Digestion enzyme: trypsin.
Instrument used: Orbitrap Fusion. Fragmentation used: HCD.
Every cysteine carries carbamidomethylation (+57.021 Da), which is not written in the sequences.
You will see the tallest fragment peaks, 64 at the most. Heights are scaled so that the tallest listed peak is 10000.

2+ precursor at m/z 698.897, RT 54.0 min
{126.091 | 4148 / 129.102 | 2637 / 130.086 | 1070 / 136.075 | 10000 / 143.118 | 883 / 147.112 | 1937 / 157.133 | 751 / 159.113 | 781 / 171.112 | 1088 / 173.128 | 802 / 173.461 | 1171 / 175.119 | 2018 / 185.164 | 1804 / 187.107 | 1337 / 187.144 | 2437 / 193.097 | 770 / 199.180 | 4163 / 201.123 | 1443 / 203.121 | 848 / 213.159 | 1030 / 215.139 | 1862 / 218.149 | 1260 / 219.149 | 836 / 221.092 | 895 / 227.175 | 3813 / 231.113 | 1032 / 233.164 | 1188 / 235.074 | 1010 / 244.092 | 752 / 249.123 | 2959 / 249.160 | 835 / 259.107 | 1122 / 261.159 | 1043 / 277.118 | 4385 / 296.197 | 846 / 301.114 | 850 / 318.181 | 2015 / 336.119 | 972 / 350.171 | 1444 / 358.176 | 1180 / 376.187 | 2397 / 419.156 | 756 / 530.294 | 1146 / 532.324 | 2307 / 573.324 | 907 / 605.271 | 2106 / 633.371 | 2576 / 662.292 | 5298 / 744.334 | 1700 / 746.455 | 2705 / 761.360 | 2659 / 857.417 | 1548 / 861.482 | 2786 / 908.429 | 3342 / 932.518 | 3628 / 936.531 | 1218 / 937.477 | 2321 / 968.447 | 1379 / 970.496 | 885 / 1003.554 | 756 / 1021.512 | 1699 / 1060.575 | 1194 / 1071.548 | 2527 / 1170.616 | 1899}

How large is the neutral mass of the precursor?
1395.779 Da. Working: subtract the proton mass 1.00728 from the m/z, then multiply by 2.

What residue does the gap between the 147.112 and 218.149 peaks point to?
The match is alanine (A): gap 71.037, residue mass 71.037.

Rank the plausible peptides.
ILVTLLHEMEAK, probability 0.99

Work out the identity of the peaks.
y1 +K at 147.112 | y2 +A at 218.149 | y6 at 744.334 | y7 +L at 857.417 | y8 +L at 970.496 | y9 +T at 1071.548 | y10 +V at 1170.616 | b2 +IL at 227.175 | y1-18 at 129.102 | y1-17 at 130.086 | y2-17 at 201.123 | a2 at 199.180

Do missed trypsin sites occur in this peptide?
The peptide contains none.

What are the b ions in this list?
b2.

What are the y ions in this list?
y1, y2, y6, y7, y8, y9 and y10.

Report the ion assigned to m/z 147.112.
The peak at m/z 147.112 is y1: the last residue (K), charge 1+.